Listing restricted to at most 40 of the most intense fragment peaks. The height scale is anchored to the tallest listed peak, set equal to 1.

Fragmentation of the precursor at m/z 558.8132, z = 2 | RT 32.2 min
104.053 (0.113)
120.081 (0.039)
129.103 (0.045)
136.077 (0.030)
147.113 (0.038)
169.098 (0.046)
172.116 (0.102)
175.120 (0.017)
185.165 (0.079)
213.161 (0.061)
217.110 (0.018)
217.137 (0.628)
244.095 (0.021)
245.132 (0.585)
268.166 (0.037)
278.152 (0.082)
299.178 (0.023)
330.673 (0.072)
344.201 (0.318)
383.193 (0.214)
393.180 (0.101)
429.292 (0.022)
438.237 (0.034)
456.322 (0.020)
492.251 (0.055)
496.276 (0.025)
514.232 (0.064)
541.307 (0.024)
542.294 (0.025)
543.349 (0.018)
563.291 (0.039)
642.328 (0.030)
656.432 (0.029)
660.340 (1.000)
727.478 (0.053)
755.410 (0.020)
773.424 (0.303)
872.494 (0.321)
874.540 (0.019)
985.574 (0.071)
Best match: MLVIPAVDMK
Confidence: very strong, 99%
Runners-up: none
Formula: C50H89N11O13S2
Monoisotopic mass: 1115.6083 Da
Precursor mass error: +3.2 ppm
Protein match: 1-(5-phosphoribosyl)-5-[(5-phosphoribosylamino)methylideneamino] imidazole-4-carboxamide isomerase (hisA, P62357)
Protein positions: 1-10
Taxon: Methanococcus maripaludis
Observed mass: 1115.612 Da
Peak identities: 147.113 y1, 278.152 y2, 393.180 y3, 492.251 y4, 563.291 y5, 660.340 y6, 330.673 y6^2+, 773.424 y7, 872.494 y8, 985.574 y9, 245.132 b2, 344.201 b3, 129.103 y1-H2O, 642.328 y6-H2O, 755.410 y7-H2O, 217.137 a2, 169.098 internal PA, 185.165 internal LV-CO, 213.161 internal LV, 268.166 internal PAV, 383.193 internal PAVD, 514.232 internal PAVDM, 104.053 imm M
Probable second peptide in the scan: GDAFALSPLVK, 2+, precursor 559.32. Ions: 244.095 b3, 456.322 y4, 543.349 y5, 656.432 y6, 874.540 y8

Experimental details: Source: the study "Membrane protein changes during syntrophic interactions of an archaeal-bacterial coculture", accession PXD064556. Organisms in this study: Nitratidesulfovibrio vulgaris str. Hildenborough and Methanococcus maripaludis S2. Sample details: treatment: monoculture; material: whole cells; medium: CCMA medium, anaerobic, 37 °C; time: stationary phase. The protein sample was treated with trypsin for digestion. Acquisition details: instrument Orbitrap Exploris 480, fragmentation HCD.